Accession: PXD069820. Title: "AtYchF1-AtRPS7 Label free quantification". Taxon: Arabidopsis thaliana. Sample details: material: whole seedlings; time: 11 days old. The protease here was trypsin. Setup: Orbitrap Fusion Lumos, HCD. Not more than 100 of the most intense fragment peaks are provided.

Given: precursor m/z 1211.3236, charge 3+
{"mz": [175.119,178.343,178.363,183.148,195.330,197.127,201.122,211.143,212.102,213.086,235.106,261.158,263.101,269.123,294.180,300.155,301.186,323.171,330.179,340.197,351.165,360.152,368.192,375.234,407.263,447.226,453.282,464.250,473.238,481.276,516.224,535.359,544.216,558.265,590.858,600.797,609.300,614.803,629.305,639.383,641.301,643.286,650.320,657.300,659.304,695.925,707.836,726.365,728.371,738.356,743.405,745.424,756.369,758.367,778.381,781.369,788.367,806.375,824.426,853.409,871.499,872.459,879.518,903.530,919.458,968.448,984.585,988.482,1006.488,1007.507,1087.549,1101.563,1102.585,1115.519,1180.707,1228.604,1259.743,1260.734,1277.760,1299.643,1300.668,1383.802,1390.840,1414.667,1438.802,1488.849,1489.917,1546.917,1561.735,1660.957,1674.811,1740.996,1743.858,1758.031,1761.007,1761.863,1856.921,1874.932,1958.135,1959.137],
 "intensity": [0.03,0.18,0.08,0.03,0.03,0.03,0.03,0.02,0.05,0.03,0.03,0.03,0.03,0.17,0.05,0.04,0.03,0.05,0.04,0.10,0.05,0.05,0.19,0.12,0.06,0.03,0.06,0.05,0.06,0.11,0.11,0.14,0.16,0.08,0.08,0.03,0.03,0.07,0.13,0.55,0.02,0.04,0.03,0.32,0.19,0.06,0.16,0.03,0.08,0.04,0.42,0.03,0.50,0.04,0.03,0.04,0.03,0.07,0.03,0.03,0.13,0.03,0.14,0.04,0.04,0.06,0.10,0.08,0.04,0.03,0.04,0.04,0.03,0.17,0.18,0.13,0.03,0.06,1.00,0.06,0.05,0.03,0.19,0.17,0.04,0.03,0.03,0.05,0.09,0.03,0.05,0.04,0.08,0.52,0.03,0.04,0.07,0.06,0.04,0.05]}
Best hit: FSDGHIVPDFIADFISIPNGVLPPVLKPGVDISR - 99%
Modified residues: none; Chemical formula: C170H263N41O47; Calculated mass: 3630.9450 Da; Error: +1.1 ppm; Share of listed intensity explained: 83%; Cleavages seen: 24 of 33
Assignments:
| m/z | ion |
|---|---|
| 175.119 | y1 |
| 183.148 | int. IP-CO |
| 197.127 | int. VP |
| 201.122 | int. IS |
| 211.143 | int. IP |
| 212.102 | int. PN |
| 213.086 | int. PD |
| 235.106 | b2 |
| 261.158 | int. FI |
| 263.101 | int. DF |
| 269.123 | int. PNG |
| 294.180 | int. PPV |
| 300.155 | int. IAD |
| 368.192 | int. PNGV |
| 375.234 | y3 |
| 407.263 | int. VLPP |
| 447.226 | int. DFIA |
| 473.238 | y4-NH3 |
| 481.276 | int. PNGVL |
| 516.224 | a5 |
| 535.359 | int. PPVLK |
| 544.216 | b5 |
| 558.265 | b10 2+ |
| 590.858 | y11 2+ |
| 614.803 | b11 2+ |
| 629.305 | a6 |
| 639.383 | y12 2+ |
| 650.320 | b12 2+ |
| 657.300 | b6 |
| 659.304 | int. PDFIAD |
| 695.925 | y13 2+ |
| 707.836 | b13 2+ |
| 728.371 | a7 |
| 738.356 | b7-H2O |
| 743.405 | y7 |
| 756.369 | b7 |
| 781.369 | b14 2+ |
| 871.499 | y8 |
| 879.518 | y17 2+ |
| 968.448 | b9 |
| 984.585 | y9 |
| 1115.519 | b10 |
| 1180.707 | y11 |
| 1228.604 | b11 |
| 1259.743 | y12-H2O |
| 1260.734 | y12-NH3 |
| 1277.760 | y12 |
| 1299.643 | b12 |
| 1390.840 | y13 |
| 1414.667 | b13 |
| 1438.802 | y27 2+ |
| 1489.917 | y14 |
| 1546.917 | y15 |
| 1561.735 | b14 |
| 1660.957 | y16 |
| 1674.811 | b15 |
| 1740.996 | y17-NH3 |
| 1743.858 | b16-H2O |
| 1758.031 | y17 |
| 1761.863 | b16 |
| 1856.921 | b17-H2O |
| 1874.932 | b17 |
| 1958.135 | y19 |
| 1959.137 | y19 isotope |